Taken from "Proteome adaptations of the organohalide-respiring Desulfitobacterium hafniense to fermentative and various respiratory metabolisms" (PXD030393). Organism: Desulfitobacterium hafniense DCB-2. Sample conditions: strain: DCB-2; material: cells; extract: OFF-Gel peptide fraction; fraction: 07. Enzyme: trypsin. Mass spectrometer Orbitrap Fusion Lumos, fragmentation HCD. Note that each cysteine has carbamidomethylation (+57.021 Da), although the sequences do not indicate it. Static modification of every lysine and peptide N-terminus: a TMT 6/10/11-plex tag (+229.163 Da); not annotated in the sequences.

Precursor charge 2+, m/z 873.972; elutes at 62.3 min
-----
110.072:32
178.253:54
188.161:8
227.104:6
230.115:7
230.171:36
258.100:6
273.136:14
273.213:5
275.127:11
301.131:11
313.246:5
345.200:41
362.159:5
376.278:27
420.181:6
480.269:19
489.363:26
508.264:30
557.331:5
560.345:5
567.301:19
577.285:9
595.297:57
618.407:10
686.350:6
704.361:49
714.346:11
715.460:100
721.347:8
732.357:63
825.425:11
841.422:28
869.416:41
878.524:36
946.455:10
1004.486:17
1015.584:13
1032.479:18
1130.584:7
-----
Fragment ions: 376.28 (y1) | 489.36 (y2) | 618.41 (y3) | 715.46 (y4) | 878.52 (y5) | 1015.58 (y6) | 345.20 (b1) | 508.26 (b2) | 595.30 (b3) | 732.36 (b4) | 869.42 (b5) | 1032.48 (b6) | 577.29 (b3-H2O) | 714.35 (b4-H2O) | 480.27 (a2) | 567.30 (a3) | 704.36 (a4) | 841.42 (a5) | 1004.49 (a6) | 227.10 (int PE) | 273.14 (int HY-CO) | 275.13 (int HH) | 301.13 (int HY) | 362.16 (int SHH) | 110.07 (immonium H) | 230.17 (cleaved tag)
Hits:
1. DYSHHYPELK, 0.99
Modified residues: only the fixed ones
Chemical formula: C75[13C]8H121N17[15N]2O22
Monoisotopic mass: 1745.9143 Da
Share of listed intensity explained: 84%
Bond coverage: 9 of 9
Protein match: Alanine--tRNA ligase (alaS, Q24UT2)
Taxon: Desulfitobacterium hafniense
Precursor neutral mass: 1745.929 Da